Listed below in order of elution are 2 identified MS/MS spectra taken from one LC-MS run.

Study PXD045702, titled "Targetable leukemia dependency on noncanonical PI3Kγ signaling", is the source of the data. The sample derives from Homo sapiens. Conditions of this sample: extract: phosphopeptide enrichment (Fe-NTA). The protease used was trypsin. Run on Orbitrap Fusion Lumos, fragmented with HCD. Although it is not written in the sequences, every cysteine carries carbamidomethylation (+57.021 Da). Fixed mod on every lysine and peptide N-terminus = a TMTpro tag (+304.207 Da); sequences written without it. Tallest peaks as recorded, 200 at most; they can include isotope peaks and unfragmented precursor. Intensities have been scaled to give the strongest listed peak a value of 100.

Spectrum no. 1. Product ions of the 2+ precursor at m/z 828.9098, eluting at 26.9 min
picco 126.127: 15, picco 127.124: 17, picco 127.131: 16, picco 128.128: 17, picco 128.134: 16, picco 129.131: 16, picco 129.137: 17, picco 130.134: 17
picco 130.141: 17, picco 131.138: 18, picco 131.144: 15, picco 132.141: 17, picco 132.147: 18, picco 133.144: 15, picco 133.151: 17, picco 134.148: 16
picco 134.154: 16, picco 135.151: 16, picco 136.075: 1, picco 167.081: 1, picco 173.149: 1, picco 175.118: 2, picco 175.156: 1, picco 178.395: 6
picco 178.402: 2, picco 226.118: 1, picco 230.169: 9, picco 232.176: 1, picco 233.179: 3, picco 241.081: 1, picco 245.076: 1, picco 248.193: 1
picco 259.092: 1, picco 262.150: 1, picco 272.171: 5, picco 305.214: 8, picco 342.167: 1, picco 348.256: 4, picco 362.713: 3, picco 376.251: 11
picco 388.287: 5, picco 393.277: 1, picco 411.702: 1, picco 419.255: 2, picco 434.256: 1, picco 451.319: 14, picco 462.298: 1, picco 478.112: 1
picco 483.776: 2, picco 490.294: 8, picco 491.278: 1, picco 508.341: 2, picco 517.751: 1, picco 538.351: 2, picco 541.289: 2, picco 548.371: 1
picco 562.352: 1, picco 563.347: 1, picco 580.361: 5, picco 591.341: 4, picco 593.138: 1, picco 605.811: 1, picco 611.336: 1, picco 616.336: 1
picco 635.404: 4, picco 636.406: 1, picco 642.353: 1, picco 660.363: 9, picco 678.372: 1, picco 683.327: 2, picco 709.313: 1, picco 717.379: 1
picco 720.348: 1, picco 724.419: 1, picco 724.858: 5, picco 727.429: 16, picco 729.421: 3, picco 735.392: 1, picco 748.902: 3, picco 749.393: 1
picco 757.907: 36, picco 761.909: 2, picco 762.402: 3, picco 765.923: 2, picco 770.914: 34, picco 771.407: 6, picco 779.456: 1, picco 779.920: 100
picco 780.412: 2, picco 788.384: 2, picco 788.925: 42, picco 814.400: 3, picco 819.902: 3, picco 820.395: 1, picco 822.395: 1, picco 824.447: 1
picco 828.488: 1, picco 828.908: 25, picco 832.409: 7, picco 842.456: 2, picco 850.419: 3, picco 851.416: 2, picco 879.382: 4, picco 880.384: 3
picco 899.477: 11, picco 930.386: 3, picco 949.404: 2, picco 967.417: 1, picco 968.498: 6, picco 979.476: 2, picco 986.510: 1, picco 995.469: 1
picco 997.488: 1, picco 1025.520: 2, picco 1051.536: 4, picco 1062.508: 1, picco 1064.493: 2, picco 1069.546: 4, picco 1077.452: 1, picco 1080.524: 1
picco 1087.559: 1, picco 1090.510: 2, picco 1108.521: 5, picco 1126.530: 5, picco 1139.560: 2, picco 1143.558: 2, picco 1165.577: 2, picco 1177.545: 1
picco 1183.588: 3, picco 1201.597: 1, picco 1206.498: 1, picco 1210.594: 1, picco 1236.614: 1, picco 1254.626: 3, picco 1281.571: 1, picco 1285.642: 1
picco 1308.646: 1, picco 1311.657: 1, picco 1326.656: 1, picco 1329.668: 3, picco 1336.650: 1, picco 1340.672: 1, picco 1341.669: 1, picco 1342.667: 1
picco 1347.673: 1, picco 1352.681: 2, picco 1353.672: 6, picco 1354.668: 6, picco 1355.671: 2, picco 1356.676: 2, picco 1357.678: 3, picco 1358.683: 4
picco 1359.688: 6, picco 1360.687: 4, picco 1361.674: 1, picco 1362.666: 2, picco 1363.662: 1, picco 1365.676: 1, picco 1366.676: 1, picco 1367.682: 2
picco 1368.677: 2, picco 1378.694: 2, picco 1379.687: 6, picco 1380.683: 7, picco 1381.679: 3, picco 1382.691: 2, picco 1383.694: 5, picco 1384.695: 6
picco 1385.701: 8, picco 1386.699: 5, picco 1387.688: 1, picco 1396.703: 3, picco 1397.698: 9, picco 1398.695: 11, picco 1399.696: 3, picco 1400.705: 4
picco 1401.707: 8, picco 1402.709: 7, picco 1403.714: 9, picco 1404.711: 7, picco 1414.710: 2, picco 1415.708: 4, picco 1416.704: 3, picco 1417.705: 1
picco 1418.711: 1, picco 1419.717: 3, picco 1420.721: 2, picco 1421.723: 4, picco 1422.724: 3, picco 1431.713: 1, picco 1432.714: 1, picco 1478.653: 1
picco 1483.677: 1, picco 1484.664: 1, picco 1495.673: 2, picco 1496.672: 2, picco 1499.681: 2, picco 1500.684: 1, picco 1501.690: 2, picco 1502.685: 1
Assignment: ANTS(+79.97)GDFEK (prob. 0.99)
Chemical formula: C56[13C]14H112N13[15N]4O26P
Mass error: -0.2 ppm
Order not shown by the fragments: none
Peak assignments: parent-H3PO4++ = 779.920 | parent++ = 828.908 | reporter = 132.147 | reporter = 131.138 | reporter = 133.151 | reporter = 130.141 | reporter = 129.137 | reporter = 130.134 | reporter = 128.128 | reporter = 132.141 | reporter = 127.124 | reporter = 127.131 | reporter = 128.134 | y3 = 727.429 | reporter = 129.131 | reporter = 134.154 | reporter = 134.148 | reporter = 135.151 | reporter = 126.127 | reporter = 131.144 | reporter = 133.144 | y1 = 451.319 | y5 = 899.477 | b1 = 376.251 | b4-H3PO4 = 660.363 | b2 = 490.294 | cleaved tag = 305.214 | b6-H3PO4 = 832.409 | y6-H3PO4 = 968.498 | y2 = 580.361 | b8-H3PO4 = 1108.521 | y7-H3PO4 = 1069.546 | b3 = 591.341 | a1 = 348.256 | y8-H3PO4 = 1183.588 | b6 = 930.386 | parent-H2O++ = 819.902 | y4 = 842.456 | b7-H3PO4 = 979.476 | a3 = 563.347 | b8 = 1206.498 | a2 = 462.298 | b7 = 1077.452 | b5-H3PO4 = 717.379 | y8 = 1281.571 | y4-H2O = 824.447 | y2-H2O = 562.352

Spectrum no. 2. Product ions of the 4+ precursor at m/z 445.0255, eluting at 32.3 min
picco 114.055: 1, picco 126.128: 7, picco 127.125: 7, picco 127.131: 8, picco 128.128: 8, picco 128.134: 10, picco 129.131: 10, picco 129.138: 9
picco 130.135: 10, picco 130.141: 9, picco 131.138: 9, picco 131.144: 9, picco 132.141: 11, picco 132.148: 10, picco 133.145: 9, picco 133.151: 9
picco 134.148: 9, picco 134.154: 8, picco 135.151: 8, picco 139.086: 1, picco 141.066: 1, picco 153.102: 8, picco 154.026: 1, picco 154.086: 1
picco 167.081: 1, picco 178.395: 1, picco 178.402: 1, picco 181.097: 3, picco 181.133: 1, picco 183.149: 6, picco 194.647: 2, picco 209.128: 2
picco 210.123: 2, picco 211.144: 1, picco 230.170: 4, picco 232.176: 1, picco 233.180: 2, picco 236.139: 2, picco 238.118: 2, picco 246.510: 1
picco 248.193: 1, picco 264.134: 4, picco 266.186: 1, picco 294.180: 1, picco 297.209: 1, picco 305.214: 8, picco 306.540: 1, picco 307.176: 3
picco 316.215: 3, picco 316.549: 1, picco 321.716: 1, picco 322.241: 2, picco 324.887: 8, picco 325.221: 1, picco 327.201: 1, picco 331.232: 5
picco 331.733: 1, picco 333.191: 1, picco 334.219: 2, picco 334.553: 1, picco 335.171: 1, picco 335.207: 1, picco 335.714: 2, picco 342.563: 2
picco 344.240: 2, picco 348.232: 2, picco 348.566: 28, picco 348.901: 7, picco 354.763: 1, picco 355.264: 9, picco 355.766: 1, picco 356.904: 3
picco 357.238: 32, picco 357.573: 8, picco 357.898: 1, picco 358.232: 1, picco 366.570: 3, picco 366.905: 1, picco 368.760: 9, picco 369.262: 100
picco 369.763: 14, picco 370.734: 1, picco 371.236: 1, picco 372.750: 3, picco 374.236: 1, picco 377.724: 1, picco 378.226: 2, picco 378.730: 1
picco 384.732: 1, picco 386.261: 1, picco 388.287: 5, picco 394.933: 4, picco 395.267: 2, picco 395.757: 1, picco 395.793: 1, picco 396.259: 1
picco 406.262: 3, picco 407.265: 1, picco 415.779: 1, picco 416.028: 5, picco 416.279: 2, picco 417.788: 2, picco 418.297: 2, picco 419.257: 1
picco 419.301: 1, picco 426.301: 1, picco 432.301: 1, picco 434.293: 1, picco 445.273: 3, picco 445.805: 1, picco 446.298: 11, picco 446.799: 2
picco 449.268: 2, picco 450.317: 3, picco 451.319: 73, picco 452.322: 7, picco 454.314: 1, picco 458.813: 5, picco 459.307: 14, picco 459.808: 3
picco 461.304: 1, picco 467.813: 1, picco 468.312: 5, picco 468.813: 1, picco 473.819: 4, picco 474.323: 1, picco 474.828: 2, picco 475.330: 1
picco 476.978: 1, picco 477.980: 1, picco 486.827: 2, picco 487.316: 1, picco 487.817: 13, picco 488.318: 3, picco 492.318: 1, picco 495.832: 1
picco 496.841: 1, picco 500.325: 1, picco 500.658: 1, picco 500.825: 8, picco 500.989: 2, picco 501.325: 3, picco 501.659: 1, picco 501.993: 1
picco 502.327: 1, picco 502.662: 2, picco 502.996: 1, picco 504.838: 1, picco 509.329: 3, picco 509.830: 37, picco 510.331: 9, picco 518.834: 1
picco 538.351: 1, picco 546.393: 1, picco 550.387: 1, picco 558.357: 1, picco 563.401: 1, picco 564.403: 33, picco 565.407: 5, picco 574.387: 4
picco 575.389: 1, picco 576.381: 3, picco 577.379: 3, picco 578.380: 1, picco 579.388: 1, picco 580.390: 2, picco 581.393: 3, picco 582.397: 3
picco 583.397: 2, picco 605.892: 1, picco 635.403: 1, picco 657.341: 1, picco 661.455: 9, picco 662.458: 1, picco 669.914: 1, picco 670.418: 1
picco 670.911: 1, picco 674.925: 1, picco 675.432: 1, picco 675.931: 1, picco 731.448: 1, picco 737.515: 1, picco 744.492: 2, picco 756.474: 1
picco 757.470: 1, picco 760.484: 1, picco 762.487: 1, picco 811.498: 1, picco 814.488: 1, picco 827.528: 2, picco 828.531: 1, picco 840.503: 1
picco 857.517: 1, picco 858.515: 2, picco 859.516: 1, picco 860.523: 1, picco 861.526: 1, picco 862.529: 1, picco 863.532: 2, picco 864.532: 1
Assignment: KPTT(+79.97)PLK (prob. 0.95)
Chemical formula: C60[13C]21H141N12[15N]6O22P
Mass error: -0.2 ppm
Order not shown by the fragments: none
Peak assignments: b1++ = 369.262 | y1 = 451.319 | b4-H3PO4++ = 509.830 | y2 = 564.403 | b3-H2O++ = 459.307 | b1++ iso1 = 369.763 | reporter = 132.141 | reporter = 130.135 | reporter = 128.134 | reporter = 129.131 | reporter = 132.148 | reporter = 129.138 | reporter = 131.138 | reporter = 133.151 | reporter = 133.145 | reporter = 131.144 | b4-H3PO4++ iso1 = 510.331 | reporter = 130.141 | reporter = 134.148 | y3 = 661.455 | reporter = 127.131 | reporter = 134.154 | reporter = 128.128 | reporter = 135.151 | cleaved tag = 305.214 | y1 iso1 = 452.322 | reporter = 127.125 | reporter = 126.128 | internal PL-CO = 183.149 | b3++ = 468.312 | y3++ = 331.232 | y2 iso1 = 565.407 | y4-H3PO4++ = 372.750 | b3-H2O++ iso1 = 459.808 | b2++ = 417.788 | y4-H3PO4 = 744.492 | y3 iso1 = 662.458 | y2-H2O = 546.393 | b1 = 737.515 | internal PL = 211.144 | y3++ iso1 = 331.733 | b3++ iso1 = 468.813 | b5-H3PO4++ = 558.357 | y1-NH3 = 434.293